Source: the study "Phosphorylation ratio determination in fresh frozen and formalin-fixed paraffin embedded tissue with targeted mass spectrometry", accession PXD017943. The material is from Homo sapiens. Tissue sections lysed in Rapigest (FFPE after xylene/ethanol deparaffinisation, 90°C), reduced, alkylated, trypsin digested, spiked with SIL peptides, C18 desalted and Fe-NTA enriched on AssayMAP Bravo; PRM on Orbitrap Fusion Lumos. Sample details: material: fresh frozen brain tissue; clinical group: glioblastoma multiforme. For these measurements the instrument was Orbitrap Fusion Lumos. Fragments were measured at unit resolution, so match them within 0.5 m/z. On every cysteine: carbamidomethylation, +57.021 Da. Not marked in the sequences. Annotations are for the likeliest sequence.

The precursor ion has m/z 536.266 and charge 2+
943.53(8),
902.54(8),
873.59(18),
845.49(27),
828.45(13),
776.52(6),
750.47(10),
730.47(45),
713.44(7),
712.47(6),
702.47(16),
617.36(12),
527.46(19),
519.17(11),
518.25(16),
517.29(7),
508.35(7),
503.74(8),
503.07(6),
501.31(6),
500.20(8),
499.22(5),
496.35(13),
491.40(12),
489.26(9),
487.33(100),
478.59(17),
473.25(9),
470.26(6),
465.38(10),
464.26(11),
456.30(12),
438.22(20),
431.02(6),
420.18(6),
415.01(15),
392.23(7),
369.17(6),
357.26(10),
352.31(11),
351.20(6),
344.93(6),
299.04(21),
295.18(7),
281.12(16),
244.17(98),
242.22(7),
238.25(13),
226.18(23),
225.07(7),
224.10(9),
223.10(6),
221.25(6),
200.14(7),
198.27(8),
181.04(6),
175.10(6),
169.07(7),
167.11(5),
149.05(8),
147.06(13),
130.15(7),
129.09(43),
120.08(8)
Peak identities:
y1 +R: 175.10
y6: 828.45
y6++: 415.01
y7 +D: 943.53
b2 +QD: 244.17
b5 +FIL: 617.36
y3-H3PO4: 357.26
y3-NH3: 438.22
y4-H3PO4: 470.26
y7-H3PO4: 845.49
b2-H2O: 226.18
b6-H2O: 712.47
b6-NH3: 713.44
a6: 702.47
b6 or y6-H3PO4: 730.47
precursor-H3PO4++: 487.33
precursor-H2O++: 527.46
imm(F): 120.08
First choice: QDFILLS(ph)R - 99%
Modified residues: phosphorylation on S7
Elemental formula: C45H75N12O16P
Theoretical neutral mass: 1070.5162 Da
Share of listed intensity explained: 49%
Bond coverage: 4 of 7
Neutral mass: 1070.517 Da